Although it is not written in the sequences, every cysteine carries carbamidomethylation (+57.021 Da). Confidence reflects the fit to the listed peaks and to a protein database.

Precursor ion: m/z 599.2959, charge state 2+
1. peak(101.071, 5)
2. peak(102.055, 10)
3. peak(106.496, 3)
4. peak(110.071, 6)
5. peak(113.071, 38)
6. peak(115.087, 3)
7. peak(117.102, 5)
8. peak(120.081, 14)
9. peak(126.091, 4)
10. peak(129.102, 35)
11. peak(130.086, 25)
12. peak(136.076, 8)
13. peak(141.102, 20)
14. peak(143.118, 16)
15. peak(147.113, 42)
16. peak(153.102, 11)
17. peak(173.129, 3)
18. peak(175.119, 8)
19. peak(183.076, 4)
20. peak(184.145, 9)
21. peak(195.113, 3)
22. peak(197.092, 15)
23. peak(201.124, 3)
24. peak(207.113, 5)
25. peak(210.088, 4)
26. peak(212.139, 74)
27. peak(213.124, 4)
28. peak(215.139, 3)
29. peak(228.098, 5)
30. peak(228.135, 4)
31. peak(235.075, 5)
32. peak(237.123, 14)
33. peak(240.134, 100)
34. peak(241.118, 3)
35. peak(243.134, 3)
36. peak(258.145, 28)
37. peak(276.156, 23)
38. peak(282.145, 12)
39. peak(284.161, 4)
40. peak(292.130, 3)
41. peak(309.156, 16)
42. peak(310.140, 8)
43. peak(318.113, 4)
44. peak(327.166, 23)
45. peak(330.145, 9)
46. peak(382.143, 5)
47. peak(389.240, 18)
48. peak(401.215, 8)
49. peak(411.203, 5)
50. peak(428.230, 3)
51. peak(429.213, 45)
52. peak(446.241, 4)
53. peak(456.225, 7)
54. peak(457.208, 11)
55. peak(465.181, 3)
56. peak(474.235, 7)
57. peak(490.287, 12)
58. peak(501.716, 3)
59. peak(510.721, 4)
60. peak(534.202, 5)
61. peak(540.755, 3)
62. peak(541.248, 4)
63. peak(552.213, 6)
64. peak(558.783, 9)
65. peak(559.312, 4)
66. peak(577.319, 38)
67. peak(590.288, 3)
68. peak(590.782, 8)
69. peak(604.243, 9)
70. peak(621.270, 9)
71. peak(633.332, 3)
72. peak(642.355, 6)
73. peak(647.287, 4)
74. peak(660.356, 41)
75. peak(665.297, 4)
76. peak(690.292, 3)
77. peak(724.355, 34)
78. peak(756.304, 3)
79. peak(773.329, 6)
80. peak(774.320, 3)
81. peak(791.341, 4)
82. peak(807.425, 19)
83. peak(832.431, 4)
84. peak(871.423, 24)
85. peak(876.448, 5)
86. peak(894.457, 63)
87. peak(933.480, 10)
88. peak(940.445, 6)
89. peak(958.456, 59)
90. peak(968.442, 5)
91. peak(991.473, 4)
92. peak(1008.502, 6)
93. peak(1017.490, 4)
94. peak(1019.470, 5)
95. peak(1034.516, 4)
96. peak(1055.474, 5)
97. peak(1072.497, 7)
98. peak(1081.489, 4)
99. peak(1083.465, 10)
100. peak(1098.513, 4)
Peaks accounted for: y1 +K at 147.113 | y2 +E at 276.156 | y3 +L at 389.240 | y4 +T at 490.287 | y5 +S at 577.319 | y6 +M[Oxidation] at 724.355 | y7 +F at 871.423 | y8 +S at 958.456 | y9 +N at 1072.497 | b1 +[Delta:H(2)C(2)]-V at 126.091 | b2 +N at 240.134 | b3 +S at 327.166 | b4 +F at 474.235 | b5 +M[Oxidation] at 621.270 | y1-H2O at 129.102 | y1-NH3 at 130.086 | y2-H2O at 258.145 | y5-H2O at 559.312 | y6-CH4SO at 660.356 | y7-CH4SO at 807.425 | y8-CH4SO at 894.457 | y8-H2O at 940.445 | y9-CH4SO at 1008.502 | y9-NH3 at 1055.474 | b3-H2O at 309.156 | b3-NH3 at 310.140 | b4-H2O at 456.225 | b4-NH3 at 457.208 | b5-NH3 at 604.243 | b6-H2O at 690.292 | b7-H2O at 791.341 | a2 at 212.139 | a4 at 446.241 | parent-H2O²⁺ at 590.288 | parent-NH3²⁺ at 590.782 | int. TL at 215.139 | int. M[Oxidation]S at 235.075 | int. LE at 243.134 | int. SFM[Oxidation] at 382.143 | immonium E at 102.055 | immonium F at 120.081
Possible sequences: {"[Delta:H(2)C(2)]-VNSFM[Oxidation]STLEK": "80%"}
Precursor neutral mass: 1196.577 Da

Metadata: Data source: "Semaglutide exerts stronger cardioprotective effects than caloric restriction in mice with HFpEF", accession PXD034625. Species: Mus musculus. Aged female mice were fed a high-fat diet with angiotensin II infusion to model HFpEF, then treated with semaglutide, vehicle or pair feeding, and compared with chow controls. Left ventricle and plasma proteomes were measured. The sample: material: blood plasma. The digest was prepared with trypsin. Fragmentation method: HCD.